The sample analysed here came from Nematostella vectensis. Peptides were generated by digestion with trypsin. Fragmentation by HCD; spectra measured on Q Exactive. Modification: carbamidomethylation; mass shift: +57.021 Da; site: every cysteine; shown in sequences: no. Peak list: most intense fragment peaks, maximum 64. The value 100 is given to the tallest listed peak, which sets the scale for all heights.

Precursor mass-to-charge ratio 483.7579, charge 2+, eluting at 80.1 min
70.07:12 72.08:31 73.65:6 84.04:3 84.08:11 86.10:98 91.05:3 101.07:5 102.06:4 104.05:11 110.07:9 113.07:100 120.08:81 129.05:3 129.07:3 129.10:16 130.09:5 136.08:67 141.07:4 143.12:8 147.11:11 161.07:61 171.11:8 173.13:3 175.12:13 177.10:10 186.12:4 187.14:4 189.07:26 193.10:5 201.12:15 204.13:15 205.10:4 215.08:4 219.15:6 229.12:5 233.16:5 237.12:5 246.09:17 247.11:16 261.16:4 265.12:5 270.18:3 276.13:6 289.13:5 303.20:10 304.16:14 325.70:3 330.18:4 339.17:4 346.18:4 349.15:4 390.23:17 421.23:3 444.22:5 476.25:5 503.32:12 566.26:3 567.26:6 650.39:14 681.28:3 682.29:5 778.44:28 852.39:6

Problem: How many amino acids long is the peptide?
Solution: 10 residues long.

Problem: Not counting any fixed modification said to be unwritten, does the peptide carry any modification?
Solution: Negative.

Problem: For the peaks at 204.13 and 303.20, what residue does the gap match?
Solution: Observed 99.07, residue mass 99.07, matched to valine (V).

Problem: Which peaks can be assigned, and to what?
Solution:
  147.11 y(1)+
  204.13 y(2)+
  303.20 y(3)+
  390.23 y(4)+
  503.32 y(5)+
  650.39 y(6)+
  325.70 y(6)++
  778.44 y(8)+
  189.07 b(2)+
  246.09 b(3)+
  129.10 y(1)-H2O+
  130.09 y(1)-NH3+
  186.12 y(2)-H2O+
  161.07 a(2)+
  101.07 internal GA-CO
  129.07 internal GA
  173.13 internal LS-CO
  201.12 internal LS
  233.16 internal FL-CO
  261.16 internal FL
  276.13 internal GAF
  72.08 imm(V)
  84.08 imm(K-NH3)
  86.10 imm(L/I)
  104.05 imm(M)
  120.08 imm(F)

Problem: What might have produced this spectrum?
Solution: GMGAFLSVGK
Confidence: almost certain, 99%

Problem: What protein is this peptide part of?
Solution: Cytosol aminopeptidase (NEMVEDRAFT_v1g247890, A7SX56), residues 258 to 267.

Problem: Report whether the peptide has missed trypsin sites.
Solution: No missed sites.

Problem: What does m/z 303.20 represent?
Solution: That's y(3)+ at m/z 303.20, in other words the last 3 residues (VGK), charge 1+.

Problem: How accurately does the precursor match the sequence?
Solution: With a calculated m/z of 483.7575, the error comes to +0.8 ppm.